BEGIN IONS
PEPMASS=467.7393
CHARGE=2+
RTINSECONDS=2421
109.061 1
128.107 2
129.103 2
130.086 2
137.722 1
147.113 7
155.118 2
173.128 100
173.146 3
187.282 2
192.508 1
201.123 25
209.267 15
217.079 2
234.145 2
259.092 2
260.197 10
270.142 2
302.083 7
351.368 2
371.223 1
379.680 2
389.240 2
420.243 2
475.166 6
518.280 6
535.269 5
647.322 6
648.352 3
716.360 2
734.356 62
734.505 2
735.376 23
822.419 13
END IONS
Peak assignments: {"y1": 147.113, "y2": 260.197, "y3": 389.240, "y4": 518.280, "y5": 647.322, "y6": 734.356, "b2": 201.123, "y1-H2O": 129.103, "y1-NH3": 130.086, "b3-H2O": 270.142, "a2": 173.128, "int(EE)": 259.092, "int(SEEE)": 475.166}
Best match: SLSEEELK (prob. 0.99)
Modified residues: none
Calculated monoisotopic mass: 933.4655 Da
Share of listed intensity explained: 72%
Cleavages seen: 6 of 7
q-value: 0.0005
From protein: Diaminopimelate epimerase (dapF, A0A3S6QUV2)
Residues: 24-31
Order not fixed by the main ion series: S1-L2

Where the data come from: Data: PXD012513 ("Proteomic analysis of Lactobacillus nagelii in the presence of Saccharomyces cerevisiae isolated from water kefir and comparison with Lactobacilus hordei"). Sample details: organism: Liquorilactobacillus hordei; strain: TMW 1.1822; material: whole culture cells; treatment: none (single culture); time: 10 hour; medium: water kefir medium. Protein digestion was performed with trypsin. The instrument was Q Exactive HF, and the fragmentation method was HCD.